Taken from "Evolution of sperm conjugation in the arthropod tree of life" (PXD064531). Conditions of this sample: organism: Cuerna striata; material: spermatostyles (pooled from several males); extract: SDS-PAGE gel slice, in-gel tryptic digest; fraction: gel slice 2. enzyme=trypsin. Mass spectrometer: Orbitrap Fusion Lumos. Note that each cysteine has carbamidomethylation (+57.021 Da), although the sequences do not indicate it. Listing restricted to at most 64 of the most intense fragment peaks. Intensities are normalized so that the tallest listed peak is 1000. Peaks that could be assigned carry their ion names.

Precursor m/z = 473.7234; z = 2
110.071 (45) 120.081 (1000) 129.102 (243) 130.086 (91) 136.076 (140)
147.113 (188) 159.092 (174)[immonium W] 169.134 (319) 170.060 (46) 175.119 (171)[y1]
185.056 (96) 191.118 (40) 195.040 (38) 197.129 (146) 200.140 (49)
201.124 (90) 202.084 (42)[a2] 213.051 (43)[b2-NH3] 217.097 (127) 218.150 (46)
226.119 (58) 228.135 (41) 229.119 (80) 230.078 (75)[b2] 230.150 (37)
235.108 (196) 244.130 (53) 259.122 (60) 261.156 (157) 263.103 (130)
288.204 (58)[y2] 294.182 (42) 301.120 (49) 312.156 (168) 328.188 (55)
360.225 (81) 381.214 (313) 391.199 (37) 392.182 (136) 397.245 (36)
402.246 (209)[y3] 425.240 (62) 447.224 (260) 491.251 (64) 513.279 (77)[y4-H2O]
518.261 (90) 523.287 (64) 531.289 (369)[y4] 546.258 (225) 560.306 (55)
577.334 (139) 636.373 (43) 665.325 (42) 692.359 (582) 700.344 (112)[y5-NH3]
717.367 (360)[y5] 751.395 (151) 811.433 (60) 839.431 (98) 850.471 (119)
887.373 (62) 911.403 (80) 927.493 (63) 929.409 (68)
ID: DNWENLR, probability 98%
Modified residues: none
Calculated mass: 945.4304 Da
Backbone bonds with an ion: 5 of 6
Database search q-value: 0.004
Residues whose order the peaks leave open: D1-N2